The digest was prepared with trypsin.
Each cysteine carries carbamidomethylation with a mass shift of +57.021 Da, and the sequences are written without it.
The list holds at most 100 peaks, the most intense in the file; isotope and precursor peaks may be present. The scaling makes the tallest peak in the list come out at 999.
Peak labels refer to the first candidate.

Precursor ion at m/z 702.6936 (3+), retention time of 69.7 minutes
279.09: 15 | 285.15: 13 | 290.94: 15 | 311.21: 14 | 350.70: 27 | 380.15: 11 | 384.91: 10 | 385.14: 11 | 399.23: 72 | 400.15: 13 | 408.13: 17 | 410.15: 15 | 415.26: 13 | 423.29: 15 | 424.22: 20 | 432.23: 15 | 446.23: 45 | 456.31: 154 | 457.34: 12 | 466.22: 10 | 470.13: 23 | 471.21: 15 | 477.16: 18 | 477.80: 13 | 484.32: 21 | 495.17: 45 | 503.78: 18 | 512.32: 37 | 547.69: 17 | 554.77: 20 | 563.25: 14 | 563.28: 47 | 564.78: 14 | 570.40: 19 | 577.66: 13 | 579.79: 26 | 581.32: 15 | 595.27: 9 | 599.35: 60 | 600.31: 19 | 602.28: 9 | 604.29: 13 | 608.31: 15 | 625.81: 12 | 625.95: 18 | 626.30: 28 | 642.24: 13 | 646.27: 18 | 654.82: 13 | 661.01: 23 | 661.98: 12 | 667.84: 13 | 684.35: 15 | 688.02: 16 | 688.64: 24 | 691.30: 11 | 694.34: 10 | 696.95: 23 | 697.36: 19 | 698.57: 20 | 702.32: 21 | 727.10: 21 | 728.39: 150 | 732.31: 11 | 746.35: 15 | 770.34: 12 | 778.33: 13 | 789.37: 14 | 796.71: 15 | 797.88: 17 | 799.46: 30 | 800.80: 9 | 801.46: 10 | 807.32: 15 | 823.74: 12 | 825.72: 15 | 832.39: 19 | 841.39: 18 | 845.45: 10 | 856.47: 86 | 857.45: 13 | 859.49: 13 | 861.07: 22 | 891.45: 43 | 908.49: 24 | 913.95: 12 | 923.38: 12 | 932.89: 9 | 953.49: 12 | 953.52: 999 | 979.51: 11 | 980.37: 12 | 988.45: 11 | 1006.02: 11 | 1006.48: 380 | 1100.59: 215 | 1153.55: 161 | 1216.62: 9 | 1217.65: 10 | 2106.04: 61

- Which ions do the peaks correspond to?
  456.31 -> y4; 799.46 -> y7; 856.47 -> y8; 953.52 -> y9; 1100.59 -> y10; 608.31 -> y11^2+; 797.88 -> y14^2+; 399.23 -> b3; 512.32 -> b4; 599.35 -> b5; 728.39 -> b6; 891.45 -> b7; 446.23 -> b7^2+; 1006.48 -> b8; 1153.55 -> b9; 625.81 -> b10^2+; 789.37 -> y14-NH3^2+; 484.32 -> a4; 279.09 -> int(YD); 595.27 -> int(PGDDIP)

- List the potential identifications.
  {"RELLSEYDFPGDDIPVIK": "99%"}

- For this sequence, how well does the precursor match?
  Calculated m/z: 702.6966; error: -4.3 ppm.

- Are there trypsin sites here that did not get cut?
  The peptide has 1, after R1.